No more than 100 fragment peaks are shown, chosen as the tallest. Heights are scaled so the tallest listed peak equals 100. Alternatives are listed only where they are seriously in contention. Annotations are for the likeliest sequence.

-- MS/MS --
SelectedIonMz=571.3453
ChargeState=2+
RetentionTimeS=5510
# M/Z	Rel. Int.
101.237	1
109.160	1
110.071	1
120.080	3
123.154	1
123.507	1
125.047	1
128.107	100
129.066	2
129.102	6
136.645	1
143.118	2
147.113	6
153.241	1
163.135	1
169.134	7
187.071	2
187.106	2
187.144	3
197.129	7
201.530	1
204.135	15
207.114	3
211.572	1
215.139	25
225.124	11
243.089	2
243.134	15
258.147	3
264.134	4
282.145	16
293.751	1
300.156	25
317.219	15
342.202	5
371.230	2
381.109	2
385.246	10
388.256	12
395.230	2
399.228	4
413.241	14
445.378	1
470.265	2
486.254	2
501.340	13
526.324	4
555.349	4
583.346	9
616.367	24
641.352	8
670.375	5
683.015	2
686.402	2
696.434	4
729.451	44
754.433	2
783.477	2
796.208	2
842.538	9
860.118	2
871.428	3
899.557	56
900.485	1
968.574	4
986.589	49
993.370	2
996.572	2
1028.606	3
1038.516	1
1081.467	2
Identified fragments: 128.107: a1 | 899.557: y9 | 986.589: y10 | 729.451: y7 | 300.156: b3 | 215.139: a2 | 616.367: y6 | 282.145: b3-H2O | 204.135: y2 | 243.134: b2 | 317.219: y3 | 413.241: b4 | 501.340: y5 | 388.256: y4 | 225.124: b2-H2O | 385.246: a4 | 842.538: y8 | 641.352: b6 | 129.102: y1-H2O | 147.113: y1 | 342.202: int(LLD) | 526.324: b5 | 968.574: y10-H2O | 258.147: int(SGL) | 187.106: y2-NH3 | 395.230: b4-H2O | 371.230: y4-NH3 | 754.433: b7
Assignment: [+42.0106]-LSGLLDLALGK
Estimated probability: 99%
Intensity explained: 82%
Cleavages seen: 10 of 10
Precursor neutral mass: 1140.676 Da
Order not fixed by the main ion series: none

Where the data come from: Sample source (organism): Homo sapiens. Enzymatic digestion was performed using trypsin. Frag. method: HCD.